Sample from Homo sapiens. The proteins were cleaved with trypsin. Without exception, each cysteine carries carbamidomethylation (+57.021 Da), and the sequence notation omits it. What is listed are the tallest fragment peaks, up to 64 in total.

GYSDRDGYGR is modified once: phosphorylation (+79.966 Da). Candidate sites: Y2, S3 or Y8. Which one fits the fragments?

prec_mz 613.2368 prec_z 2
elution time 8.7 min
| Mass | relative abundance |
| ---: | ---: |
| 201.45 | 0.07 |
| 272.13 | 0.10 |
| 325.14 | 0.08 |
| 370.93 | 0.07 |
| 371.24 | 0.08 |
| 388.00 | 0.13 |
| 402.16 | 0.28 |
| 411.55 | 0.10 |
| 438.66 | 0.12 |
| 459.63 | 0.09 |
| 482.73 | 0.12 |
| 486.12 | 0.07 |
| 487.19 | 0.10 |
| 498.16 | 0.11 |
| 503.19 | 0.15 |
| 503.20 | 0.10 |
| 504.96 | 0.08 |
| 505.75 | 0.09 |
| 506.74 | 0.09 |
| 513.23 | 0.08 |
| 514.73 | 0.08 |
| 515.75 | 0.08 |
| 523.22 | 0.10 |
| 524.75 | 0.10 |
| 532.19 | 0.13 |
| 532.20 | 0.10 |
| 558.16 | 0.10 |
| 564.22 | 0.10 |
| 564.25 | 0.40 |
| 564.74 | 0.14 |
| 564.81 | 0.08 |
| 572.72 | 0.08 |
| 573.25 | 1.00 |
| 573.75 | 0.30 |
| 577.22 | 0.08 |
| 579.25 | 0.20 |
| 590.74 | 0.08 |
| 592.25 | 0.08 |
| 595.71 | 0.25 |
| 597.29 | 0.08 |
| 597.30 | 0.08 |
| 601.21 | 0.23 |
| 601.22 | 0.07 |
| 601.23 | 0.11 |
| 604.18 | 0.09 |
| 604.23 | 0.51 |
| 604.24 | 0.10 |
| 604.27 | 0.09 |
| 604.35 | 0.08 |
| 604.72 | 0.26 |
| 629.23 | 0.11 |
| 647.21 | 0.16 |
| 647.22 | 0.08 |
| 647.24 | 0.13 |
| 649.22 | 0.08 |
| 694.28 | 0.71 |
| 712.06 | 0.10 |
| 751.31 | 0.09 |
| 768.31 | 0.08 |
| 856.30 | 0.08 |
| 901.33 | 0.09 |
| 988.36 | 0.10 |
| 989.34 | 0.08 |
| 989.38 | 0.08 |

The location is Y8: GYSDRDGY(ph)GR. With the modification on Y8 there is a fit to y6++ at 402.16, b5 at 579.25 and b6 at 694.28; with it on S3 there is not. What is seen for y6++ at 402.16, b5 at 579.25 and b6 at 694.28 fits Y8 and does not fit Y2.

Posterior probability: 99%
Peak annotations:
| m/z | ion |
|---|---|
| 402.16 | y6++ |
| 503.20 | y8++ |
| 532.19 | y4 |
| 564.25 | precursor-H3PO4++ |
| 579.25 | b5 |
| 604.23 | precursor-H2O++ |
| 604.72 | precursor-NH3++ |
| 647.22 | y5 |
| 694.28 | b6 |
| 751.31 | b7 |
| 901.33 | y7-NH3 |
| 988.36 | y8-NH3 |